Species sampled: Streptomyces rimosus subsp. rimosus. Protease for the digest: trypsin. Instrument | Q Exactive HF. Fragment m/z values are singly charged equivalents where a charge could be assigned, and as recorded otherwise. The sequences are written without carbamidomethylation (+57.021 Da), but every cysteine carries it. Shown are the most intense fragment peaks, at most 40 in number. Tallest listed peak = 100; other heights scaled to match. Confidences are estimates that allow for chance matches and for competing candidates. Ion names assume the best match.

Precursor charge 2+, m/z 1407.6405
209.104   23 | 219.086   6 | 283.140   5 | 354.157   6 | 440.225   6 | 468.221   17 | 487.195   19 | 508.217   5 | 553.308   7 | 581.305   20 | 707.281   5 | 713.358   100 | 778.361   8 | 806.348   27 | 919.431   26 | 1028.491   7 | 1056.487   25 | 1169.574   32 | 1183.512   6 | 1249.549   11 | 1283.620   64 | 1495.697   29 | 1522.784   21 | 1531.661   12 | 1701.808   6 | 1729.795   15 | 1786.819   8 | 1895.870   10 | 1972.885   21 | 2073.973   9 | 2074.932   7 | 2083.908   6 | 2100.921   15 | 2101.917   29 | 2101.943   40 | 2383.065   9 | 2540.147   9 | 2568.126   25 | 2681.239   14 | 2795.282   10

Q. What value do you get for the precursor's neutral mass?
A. Multiplying (m/z − 1.00728) by 2 gives a neutral mass of 2813.266 Da.

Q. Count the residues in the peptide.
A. 29 residues.

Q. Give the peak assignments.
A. y(10) 713.36 | y(18) 1531.66 | y(21) +HLN 1895.87 | b(2) +HA 209.10 | b(4) +YD 487.20 | b(6) +YG 707.28 | b(7) +V 806.35 | b(8) +I 919.43 | b(9) +H 1056.49 | b(10) +L 1169.57 | b(11) +N 1283.62 | b(13) +PD 1495.70 | b(15) +SF 1729.80 | b(16) +G 1786.82 | b(18) +GE 1972.89 | b(19) +E 2101.92 | b(25) 2+ 1249.55 | b(3)-H2O 354.16 | b(19)-H2O 2083.91 | a(9) 1028.49 | a(15) 1701.81 | int. PGGA 283.14

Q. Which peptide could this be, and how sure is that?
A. HAYDYGVIHLNPDSFGGEEPGGAGGALGG
Confidence in the match: near certain, 99%
Alternatives: none found

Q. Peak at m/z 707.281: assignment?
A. At m/z 707.281: b(6), corresponding to the first 6 residues (HAYDYG), charge 1+.